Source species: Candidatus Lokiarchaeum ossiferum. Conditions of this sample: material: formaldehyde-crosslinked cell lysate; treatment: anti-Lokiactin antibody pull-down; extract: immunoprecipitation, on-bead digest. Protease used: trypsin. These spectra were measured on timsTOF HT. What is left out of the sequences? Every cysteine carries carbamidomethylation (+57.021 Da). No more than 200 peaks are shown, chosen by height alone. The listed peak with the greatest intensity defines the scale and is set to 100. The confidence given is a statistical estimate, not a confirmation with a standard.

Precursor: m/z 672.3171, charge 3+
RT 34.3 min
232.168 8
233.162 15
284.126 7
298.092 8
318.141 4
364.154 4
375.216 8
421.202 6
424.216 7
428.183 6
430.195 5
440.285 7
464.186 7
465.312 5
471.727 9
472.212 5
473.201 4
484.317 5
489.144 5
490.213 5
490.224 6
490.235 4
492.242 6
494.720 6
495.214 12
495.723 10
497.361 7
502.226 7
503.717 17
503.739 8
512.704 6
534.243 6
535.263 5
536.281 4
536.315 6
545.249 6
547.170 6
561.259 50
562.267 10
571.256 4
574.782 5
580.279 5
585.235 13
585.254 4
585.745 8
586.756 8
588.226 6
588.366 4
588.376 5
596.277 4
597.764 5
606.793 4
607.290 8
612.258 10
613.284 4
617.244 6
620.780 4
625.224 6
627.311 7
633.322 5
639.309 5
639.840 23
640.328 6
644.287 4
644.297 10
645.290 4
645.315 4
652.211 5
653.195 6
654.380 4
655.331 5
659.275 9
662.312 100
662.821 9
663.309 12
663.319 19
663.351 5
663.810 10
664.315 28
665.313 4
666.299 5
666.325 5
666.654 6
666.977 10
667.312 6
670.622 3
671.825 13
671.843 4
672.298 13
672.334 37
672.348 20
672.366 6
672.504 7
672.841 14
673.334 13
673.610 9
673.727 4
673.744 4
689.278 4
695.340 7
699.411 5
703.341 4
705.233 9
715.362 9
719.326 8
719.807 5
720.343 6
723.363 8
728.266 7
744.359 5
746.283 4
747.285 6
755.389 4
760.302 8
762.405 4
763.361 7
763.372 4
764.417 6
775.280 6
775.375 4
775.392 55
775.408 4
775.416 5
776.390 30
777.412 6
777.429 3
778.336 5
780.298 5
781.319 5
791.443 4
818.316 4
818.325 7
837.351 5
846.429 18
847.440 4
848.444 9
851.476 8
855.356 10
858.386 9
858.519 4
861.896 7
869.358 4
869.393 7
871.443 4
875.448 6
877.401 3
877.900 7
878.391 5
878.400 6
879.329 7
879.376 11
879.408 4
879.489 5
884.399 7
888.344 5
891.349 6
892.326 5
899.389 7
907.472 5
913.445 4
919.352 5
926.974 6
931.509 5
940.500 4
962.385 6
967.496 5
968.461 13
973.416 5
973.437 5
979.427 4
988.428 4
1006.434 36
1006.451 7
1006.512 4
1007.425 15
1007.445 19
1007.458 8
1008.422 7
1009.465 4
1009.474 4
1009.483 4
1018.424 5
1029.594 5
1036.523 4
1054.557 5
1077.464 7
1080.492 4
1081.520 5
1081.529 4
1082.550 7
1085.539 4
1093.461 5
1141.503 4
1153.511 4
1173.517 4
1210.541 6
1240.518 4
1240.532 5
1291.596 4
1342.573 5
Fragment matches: 490.22 y4, 561.26 y5, 662.31 y6, 775.39 y7, 846.43 y8, 1009.48 y9, 877.90 y15²⁺, 633.32 b5, 877.40 b7, 1006.43 b8, 503.72 b8²⁺, 585.25 b9²⁺, 1240.53 b10, 620.78 b10²⁺, 763.36 b13²⁺, 472.21 y4-H2O, 473.20 y4-NH3, 644.30 y6-H2O, 744.36 b6-H2O, 430.20 b7-H2O²⁺, 988.43 b8-H2O, 494.72 b8-H2O²⁺, 495.21 b8-NH3²⁺, 612.26 b10-NH3²⁺, 719.33 b12-NH3²⁺, 233.16 a2, 666.30 prec-H2O³⁺, 489.14 internal DEDE, 562.27 y5+i, 663.31 y6+i, 663.32 y6+i, 776.39 y7+i, 847.44 y8+i, 878.40 y15²⁺+i
Proposed peptide: FIEKDEDEYALTAEGER (prob. 90%)
Mods: none
Elemental formula: C87H131N21O34
Calculated mass: 2013.9167 Da
Error: +6.3 ppm
Intensity explained: 31%
Cleavages seen: 9 of 16
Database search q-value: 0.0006
Organism: Candidatus Lokiarchaeum
Neutral mass: 2013.929 Da
Residues whose order the peaks leave open: F1-I2, E3-D5, E6-D7, E14-R17